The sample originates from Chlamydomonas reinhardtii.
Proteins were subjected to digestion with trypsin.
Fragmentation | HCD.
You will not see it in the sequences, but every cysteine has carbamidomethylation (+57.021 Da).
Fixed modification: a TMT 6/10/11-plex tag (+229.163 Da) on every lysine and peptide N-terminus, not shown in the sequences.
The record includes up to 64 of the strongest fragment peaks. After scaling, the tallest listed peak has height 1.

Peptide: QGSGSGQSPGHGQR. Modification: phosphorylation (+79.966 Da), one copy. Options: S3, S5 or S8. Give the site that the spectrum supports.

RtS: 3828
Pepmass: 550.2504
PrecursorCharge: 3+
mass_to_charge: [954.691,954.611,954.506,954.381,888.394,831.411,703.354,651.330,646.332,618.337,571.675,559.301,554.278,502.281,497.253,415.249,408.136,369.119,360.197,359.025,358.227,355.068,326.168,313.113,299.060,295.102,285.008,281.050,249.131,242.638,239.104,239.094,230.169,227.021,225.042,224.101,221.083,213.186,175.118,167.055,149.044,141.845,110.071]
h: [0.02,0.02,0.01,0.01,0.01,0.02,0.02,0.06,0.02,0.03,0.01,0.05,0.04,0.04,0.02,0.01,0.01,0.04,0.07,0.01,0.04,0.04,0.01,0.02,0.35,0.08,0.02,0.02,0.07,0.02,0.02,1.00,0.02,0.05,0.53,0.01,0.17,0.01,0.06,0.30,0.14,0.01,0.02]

b5 at 646.332, b6 at 703.354 and b7 at 831.411: consistent with S8, not with S5. On the basis of b3 at 502.281, b4 at 559.301 and b6 at 703.354, the site that fits is S8, not S3. The site turns out to be S8: QGSGSGQS[Phospho]PGHGQR.

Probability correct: 99%
Peaks accounted for:
m/z 110.071: imm(H)
m/z 175.118: y1
m/z 230.169: whole tag
m/z 249.131: y4(2+)
m/z 326.168: y6(2+)
m/z 358.227: b1
m/z 360.197: y3
m/z 415.249: b2
m/z 497.253: y4
m/z 502.281: b3
m/z 554.278: y5
m/z 559.301: b4
m/z 618.337: a5
m/z 646.332: b5
m/z 651.330: y6
m/z 703.354: b6
m/z 831.411: b7